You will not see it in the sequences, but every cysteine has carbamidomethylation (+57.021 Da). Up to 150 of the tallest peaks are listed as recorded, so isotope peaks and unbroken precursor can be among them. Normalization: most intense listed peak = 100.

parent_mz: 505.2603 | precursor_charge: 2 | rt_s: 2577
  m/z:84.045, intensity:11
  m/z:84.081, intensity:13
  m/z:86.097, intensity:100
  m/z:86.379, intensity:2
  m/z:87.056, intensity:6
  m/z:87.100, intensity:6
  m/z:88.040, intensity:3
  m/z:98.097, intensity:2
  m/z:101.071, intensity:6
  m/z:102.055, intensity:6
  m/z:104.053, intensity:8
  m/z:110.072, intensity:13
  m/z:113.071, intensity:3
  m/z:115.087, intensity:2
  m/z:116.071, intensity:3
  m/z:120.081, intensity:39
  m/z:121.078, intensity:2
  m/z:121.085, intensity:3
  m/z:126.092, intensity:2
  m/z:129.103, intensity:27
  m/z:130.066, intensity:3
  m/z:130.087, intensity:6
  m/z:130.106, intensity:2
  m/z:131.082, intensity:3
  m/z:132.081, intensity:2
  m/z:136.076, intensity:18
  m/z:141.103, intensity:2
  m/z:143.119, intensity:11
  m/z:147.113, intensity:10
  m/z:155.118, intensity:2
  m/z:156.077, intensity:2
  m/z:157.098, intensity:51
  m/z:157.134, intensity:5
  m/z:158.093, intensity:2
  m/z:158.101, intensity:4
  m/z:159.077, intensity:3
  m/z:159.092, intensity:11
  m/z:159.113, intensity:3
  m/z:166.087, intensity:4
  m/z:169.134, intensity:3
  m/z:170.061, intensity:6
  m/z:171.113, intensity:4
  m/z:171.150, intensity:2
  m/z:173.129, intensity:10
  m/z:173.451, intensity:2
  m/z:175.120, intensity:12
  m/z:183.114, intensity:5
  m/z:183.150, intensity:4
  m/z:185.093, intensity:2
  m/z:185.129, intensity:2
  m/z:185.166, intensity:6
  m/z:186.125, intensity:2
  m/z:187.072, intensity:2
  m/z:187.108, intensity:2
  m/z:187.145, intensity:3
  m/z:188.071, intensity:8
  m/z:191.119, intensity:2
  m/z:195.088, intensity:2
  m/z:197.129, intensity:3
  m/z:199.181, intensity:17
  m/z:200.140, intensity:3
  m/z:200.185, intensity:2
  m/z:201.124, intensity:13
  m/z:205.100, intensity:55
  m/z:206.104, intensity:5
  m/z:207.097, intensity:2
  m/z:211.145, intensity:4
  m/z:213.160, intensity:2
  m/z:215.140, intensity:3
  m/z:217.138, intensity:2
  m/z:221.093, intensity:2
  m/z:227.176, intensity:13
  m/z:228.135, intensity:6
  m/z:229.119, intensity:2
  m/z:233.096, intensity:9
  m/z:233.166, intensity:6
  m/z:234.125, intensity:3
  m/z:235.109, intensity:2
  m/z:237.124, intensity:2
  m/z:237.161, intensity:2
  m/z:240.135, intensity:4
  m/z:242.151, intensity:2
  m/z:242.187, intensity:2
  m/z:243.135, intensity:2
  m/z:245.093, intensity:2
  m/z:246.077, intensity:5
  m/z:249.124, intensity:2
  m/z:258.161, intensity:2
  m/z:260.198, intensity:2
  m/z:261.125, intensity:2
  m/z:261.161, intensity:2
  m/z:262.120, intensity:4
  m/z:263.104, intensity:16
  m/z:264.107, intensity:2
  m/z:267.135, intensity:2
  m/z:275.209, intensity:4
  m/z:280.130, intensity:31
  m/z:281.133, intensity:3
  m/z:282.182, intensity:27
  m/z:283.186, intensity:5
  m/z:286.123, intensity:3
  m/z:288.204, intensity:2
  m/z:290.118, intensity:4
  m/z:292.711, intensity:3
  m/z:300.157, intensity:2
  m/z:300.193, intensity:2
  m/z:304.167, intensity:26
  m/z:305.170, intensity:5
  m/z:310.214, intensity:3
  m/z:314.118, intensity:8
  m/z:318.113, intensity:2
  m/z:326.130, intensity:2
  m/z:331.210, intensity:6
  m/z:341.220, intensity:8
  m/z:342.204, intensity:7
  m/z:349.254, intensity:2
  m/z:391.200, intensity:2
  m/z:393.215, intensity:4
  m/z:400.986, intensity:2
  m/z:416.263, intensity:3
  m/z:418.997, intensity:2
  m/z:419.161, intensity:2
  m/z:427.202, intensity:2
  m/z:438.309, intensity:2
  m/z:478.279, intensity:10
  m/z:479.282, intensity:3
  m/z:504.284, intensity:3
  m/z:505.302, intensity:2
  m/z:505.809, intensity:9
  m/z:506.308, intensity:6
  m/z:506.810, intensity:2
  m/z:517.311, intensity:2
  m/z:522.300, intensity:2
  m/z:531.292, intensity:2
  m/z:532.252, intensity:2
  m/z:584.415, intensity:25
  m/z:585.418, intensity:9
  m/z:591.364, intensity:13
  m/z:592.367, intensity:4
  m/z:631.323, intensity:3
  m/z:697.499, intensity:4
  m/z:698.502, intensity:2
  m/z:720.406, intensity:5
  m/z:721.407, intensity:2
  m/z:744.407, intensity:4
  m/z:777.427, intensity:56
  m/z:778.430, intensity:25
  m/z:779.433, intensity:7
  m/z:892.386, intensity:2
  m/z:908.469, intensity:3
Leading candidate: TMGELFGVR
Confidence: confident
Other possibilities: none in contention
Modified residues: none; Molecular formula: C44H72N12O13S; Precursor error: -0.2 ppm; Explained intensity: 41%; Backbone bonds with an ion: 7 of 8; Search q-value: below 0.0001; Order not shown by the fragments: G7-V8
Peak assignments:
ion	m/z
y1	175.120
y3	331.210
y4	478.279
y5	591.364
y6	720.406
y7	777.427
y8	908.469
b2	233.096
b3	290.118
b4	419.161
y1-NH3	158.093
a2	205.100
a3	262.120
internal GEL	300.157
internal FGV	304.167
internal MGE	318.113
immonium E-H2O	84.045
immonium L/I	86.097
immonium E	102.055
immonium M	104.053
immonium F	120.081
immonium L/I iso1	87.100
immonium F iso1	121.085
a2 iso1	206.104
internal FGV iso1	305.170
y4 iso1	479.282
y5 iso1	592.367
y6 iso1	721.407
y7 iso1	778.430
y7 iso2	779.433

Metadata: Sample details: organism: mouse cecal microbiota; treatment: 100% U-13C glucose labelling; medium: deoxygenated M9 medium with 0.3 g/L sodium thioglycolate; setting: anaerobic incubation. Protease: trypsin. Tandem mass spectra were obtained on Orbitrap Fusion Lumos by means of HCD fragmentation.